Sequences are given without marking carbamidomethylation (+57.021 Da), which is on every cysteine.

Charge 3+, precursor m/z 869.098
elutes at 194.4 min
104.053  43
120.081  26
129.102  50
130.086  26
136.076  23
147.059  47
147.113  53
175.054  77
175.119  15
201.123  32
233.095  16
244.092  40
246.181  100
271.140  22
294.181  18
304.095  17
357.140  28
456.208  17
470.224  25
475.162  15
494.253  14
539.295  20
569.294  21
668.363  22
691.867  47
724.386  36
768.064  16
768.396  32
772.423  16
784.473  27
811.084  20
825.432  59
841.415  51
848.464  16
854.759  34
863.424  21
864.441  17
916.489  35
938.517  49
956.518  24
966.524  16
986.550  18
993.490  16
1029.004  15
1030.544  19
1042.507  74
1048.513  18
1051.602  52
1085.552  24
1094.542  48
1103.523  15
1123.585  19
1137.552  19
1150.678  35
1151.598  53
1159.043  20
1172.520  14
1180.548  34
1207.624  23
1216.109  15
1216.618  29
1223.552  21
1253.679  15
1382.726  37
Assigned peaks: 104.05 = immonium M, 129.10 = y1-H2O, 130.09 = y1-NH3, 147.06 = a1, 147.11 = y1, 175.05 = b1, 201.12 = internal SL, 244.09 = internal EGG, 246.18 = y2, 304.10 = b2, 475.16 = b5, 691.87 = y13 2+, 768.06 = y23 3+, 768.40 = y23 3+ iso1, 784.47 = y7, 811.08 = y24 3+, 863.42 = precursor-NH3 3+, 916.49 = y17 2+, 938.52 = y9-H2O, 956.52 = y9, 1030.54 = y19 2+, 1085.55 = y10, 1151.60 = y23 2+, 1180.55 = b23 2+, 1216.11 = y24 2+, 1216.62 = y24 2+ iso1, 1223.55 = b12, 1382.73 = y13
Likeliest peptide: [Carbamyl]-MEGGGAEVHAQLPSLEGDLRGPDVK
Conf.: good
Source protein: Neuroblast differentiation-associated protein AHNAK (AHNAK, Q09666)
Precursor neutral mass: 2604.272 Da
Residues the ladder does not order: E7-V8, H9-L12, P13-L15, G17-D18, L19-D23

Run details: This one is from Homo sapiens. Sample details: material: cell line; strain: SNU119. Peptides were produced with trypsin as the protease. For these spectra the fragmentation method was HCD.